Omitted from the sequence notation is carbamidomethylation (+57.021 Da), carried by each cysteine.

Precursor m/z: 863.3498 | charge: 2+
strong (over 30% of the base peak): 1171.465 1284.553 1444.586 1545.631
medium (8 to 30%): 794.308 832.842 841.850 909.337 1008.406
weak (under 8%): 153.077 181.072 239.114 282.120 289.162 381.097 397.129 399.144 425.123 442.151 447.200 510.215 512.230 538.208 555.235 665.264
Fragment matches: y2 +NR 289.16 | y5 +CSE 665.26 | y6 +E 794.31 | y7 +D 909.34 | y8 +V 1008.41 | y9 +Y 1171.47 | y10 +I 1284.55 | y11 +C 1444.59 | y12 +T 1545.63 | b1 +(+43.01)-H 181.07 | b2 +T 282.12 | b3 +C 442.15 | b4 +I 555.24 | a1 153.08
Suggested sequence: (+43.01)-HTCIYVDECSENR [0.90]
Mods: carbamylation on the N-terminus
Formula: C68H104N22O27S2
Calculated monoisotopic mass: 1724.6883 Da
Mass error: -1.9 ppm
Protein match: Isoform 2 of Nidogen-2 (NID2, Q14112-2)
Location: 787-799
Stretches of unproven order: C9-E11, N12-R13

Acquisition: Origin (species): Homo sapiens. Enzymatic digestion was performed using trypsin. Spectra from Q Exactive.